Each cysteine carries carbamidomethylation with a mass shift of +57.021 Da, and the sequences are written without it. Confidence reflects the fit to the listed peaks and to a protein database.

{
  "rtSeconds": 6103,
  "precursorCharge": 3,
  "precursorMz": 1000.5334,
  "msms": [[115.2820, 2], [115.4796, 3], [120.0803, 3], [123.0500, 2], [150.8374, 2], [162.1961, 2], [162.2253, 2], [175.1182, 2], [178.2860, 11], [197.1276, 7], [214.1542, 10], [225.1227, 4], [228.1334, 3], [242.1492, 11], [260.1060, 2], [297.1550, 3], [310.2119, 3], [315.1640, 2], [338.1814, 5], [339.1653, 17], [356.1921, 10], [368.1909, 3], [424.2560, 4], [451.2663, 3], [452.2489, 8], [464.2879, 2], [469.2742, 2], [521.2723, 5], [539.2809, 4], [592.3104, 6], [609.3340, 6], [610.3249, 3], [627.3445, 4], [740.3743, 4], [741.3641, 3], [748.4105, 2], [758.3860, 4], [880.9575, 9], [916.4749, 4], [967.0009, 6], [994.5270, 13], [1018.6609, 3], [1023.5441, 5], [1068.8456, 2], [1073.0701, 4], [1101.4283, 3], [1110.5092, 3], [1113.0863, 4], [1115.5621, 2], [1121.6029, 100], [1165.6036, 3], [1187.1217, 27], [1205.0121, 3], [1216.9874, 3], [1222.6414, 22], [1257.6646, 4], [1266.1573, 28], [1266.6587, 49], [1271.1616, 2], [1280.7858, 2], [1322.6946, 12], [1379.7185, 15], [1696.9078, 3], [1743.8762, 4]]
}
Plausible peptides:
1. QLNLSAMPVLTAPQLIGLYICEENRR: high
Mods: only the fixed ones
Elemental formula: C131H219N37O39S2
Precursor error: +1.7 ppm
Protein match: Nuclear pore complex protein Nup133 (NUP133, Q8WUM0)
Taxon: Homo sapiens
Precursor neutral mass: 2998.578 Da
Peak labels: 175.12 = y1, 197.13 = PV internal, 214.15 = a2, 225.12 = b2-NH3, 228.13 = LN internal, 242.15 = b2, 297.16 = APQ internal, 310.21 = PVL internal, 315.16 = NLS internal, 338.18 = b3-H2O, 339.17 = b3-NH3, 356.19 = b3, 451.27 = b4-H2O, 452.25 = b4-NH3, 469.27 = b4, 539.28 = b5-NH3, 609.33 = b6-H2O, 627.34 = b6, 740.37 = b7-H2O, 741.36 = b7-NH3, 758.39 = b7, 880.96 = y14++, 916.47 = y15++, 967.00 = y16++, 994.53 = prec-H2O+++, 1023.54 = y17++, 1073.07 = y18++, 1113.09 = y19-NH3++, 1121.60 = y19++, 1187.12 = y20++, 1222.64 = y21++, 1266.16 = y22++, 1266.66 = y22++ M+1, 1322.69 = y23++, 1379.72 = y24++, 1743.88 = y14-NH3

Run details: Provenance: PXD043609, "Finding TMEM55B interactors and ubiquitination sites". The analysed material came from Homo sapiens. The study asks how the lysosomal protein TMEM55B coordinates cellular responses to oxidative stress. GFP-tagged TMEM55B (wild type or the PPXY-motif mutant P66A) was immunoprecipitated from U2OS cells treated with or without sodium arsenite, and the interactors and ubiquitination sites of TMEM55B were identified by mass spectrometry. Adenovirus-expressed TMEM55B-WT-GFP or P66A-GFP in U2OS cells, ±300 µM NaAsO2 for 2 h; GFP-Trap immunoprecipitation, SDS-PAGE gel bands, TCEP/chloroacetamide, chymotrypsin digestion; nanoLC (Ultimate 3000) on Orbitrap Fusion Lumos; Mascot/Proteome Discoverer label-free AUC. Sample conditions: strain: U2OS; material: cells; genotype: overexpression of TMEM55B-GFP; extract: GFP immunoprecipitation, gel bands. Spectra from Orbitrap Fusion Lumos, fragmentation method HCD.